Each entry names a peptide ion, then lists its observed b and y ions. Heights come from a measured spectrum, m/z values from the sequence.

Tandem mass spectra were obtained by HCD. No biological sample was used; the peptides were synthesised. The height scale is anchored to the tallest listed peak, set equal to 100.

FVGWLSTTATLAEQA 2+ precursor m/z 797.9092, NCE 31
218.11 100 y2
247.14 39 b2
304.17 20 b3
347.16 15 y3
418.19 10 y4
490.24 32 b4
531.28 10 y5
603.33 37 b5
632.33 12 y6
690.36 15 b6
963.49 15 b9
1064.54 25 b10

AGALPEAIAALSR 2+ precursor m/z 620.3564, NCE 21
200.10 28 b3
262.15 3 y2
313.19 57 b4
375.24 3 y3
410.24 2 b5
446.27 5 y4
464.27 85 y9^2
517.31 8 y5
520.81 14 y10^2
539.28 2 b6
556.33 1 y11^2
610.32 4 b7
630.39 5 y6
701.43 4 y7
723.40 3 b8
794.44 2 b9
830.47 3 y8
865.48 1 b10
927.53 100 y9
978.56 1 b11

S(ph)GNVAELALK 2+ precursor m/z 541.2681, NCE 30
147.11 43 y1
225.03 3 b2
260.20 18 y2
331.23 12 y3
339.07 14 b3
438.14 4 b4
444.32 15 y4
573.36 29 y5
644.40 100 y6
743.47 73 y7
857.51 3 y8
914.53 3 y9

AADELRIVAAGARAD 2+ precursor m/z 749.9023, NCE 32
134.04 2 y1
143.08 3 b2
205.08 6 y2
258.11 7 b3
361.18 3 y3
387.15 11 b4
432.22 3 y4
489.24 8 y5
500.24 4 b5
534.30 3 b11^2
556.83 67 y11^2
560.28 10 y6
621.35 100 y12^2
631.32 20 y7
647.86 66 b13^2
656.34 10 b6
678.87 8 y13^2
683.38 31 b14^2
714.38 3 y14^2
730.38 22 y8
769.42 4 b7
843.47 22 y9
868.49 12 b8
939.53 8 b9
1010.56 10 b10
1067.58 6 b11
1138.62 8 b12

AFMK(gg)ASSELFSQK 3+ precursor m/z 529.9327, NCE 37
147.11 37 y1
219.11 54 b2
275.17 23 y2
350.15 4 b3
362.20 99 y3
509.27 100 y4
592.29 9 b4
619.82 8 y10^2
622.36 57 y5
663.33 4 b5
685.34 4 y11^2
721.34 3 b12^2
751.40 20 y6
838.43 23 y7
925.46 47 y8
966.43 4 b8
996.50 54 y9
1238.64 6 y10

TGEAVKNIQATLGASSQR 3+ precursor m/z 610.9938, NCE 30
159.08 12 b2
175.12 7 y1
288.12 13 b3
303.18 2 y2
359.16 16 b4
359.70 4 y7^2
390.21 2 y3
458.22 10 b5
471.26 3 b9^2
477.24 14 y4
548.28 17 y5
557.30 5 b11^2
566.31 2 y11^2
605.30 100 y6
687.38 7 y13^2
700.36 8 b7
718.38 31 y7
736.91 3 y14^2
813.45 5 b8
819.43 21 y8
890.47 20 y9
941.51 4 b9
1018.53 10 y10
1113.59 3 b11
1131.61 4 y11

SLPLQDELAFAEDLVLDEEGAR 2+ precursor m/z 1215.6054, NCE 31
175.12 34 y1
201.12 10 b2
246.16 5 y2
298.18 18 b3
303.18 41 y3
411.26 3 b4
432.22 27 y4
539.32 5 b5
561.26 91 y5
676.29 36 y6
783.39 9 b7
789.37 58 y7
888.44 29 y8
896.47 5 b8
1001.53 50 y9
1115.55 10 y20^2
1116.55 37 y10
1245.60 53 y11
1316.63 91 y12
1463.70 100 y13
1534.74 87 y14
1647.82 31 y15
1776.86 14 y16
1891.89 19 y17